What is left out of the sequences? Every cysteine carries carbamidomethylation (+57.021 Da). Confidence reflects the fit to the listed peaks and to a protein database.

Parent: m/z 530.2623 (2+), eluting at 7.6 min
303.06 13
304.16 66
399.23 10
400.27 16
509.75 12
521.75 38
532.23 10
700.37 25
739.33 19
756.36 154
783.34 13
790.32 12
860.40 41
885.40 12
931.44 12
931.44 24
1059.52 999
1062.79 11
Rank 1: RIEGNADER (confidence 0.99)
Formula: C41H70N16O17; Precursor error: -0.4 ppm; Backbone bonds with an ion: 4 of 8; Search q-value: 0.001; Species: Caulobacter vibrioides; Precursor neutral mass: 1058.510 Da
Explained peaks: 304.16 = y2, 790.32 = y7, 399.23 = b3, 756.36 = b7, 885.40 = b8, 739.33 = b7-NH3, 521.75 = p-NH3++, 1059.52 = p

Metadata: The specimen is from Caulobacter vibrioides NA1000. Digestion: trypsin. Instrument | timsTOF Pro.